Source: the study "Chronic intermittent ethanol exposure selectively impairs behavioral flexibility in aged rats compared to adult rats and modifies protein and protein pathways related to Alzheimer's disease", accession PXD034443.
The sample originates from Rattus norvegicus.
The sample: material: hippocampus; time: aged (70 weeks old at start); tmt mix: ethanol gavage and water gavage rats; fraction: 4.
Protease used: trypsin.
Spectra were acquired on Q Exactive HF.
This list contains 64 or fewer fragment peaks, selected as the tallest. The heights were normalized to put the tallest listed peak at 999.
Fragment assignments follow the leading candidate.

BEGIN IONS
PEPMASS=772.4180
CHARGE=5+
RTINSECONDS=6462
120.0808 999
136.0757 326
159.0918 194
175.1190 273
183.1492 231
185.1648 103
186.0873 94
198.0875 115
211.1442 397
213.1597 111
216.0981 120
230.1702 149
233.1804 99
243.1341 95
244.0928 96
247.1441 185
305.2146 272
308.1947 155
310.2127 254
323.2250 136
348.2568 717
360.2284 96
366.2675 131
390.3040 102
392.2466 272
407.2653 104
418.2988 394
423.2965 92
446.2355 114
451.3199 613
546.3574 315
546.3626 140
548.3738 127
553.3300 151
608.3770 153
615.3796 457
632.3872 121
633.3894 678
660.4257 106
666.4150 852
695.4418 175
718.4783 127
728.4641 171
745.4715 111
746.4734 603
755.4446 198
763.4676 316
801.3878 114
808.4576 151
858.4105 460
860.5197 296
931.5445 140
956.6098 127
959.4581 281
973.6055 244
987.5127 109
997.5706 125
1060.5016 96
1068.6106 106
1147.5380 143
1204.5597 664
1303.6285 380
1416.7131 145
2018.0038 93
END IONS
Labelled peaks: 175.1190 y1 +R | 801.3878 y6 | 858.4105 y7 +G | 959.4581 y8 +T | 1060.5016 y9 +T | 1147.5380 y10 +S | 1204.5597 y11 +G | 1303.6285 y12 +V | 1416.7131 y13 +I | 418.2988 b1 +[TMTpro]-I | 546.3574 b2 +Q | 633.3894 b3 +S | 746.4734 b4 +I | 956.6098 b6 +PL | 615.3796 b3-H2O | 728.4641 b4-H2O | 390.3040 a1 | 718.4783 a4 | 183.1492 int. IP-CO | 185.1648 int. LV-CO | 186.0873 int. GQ | 198.0875 int. QS-H2O | 211.1442 int. IP | 213.1597 int. LV | 216.0981 int. QS | 243.1341 int. LE | 244.0928 int. DQ | 310.2127 int. PLV | 423.2965 int. IPLV | 608.3770 int. PLVIGQ | 120.0808 immonium F | 136.0757 immonium Y | 305.2146 intact tag
ID: [TMTpro]-IQSIPLVIGQFLEAVDQNTAIVGSTTGSNYYVR (confidence 90%)
PTMs: a TMTpro tag on the N-terminus | Theoretical neutral mass: 3857.0536 Da | Bonds covered: 14 of 32 | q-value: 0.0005 | Taxon: Rattus norvegicus | Precursor neutral mass: 3857.054 Da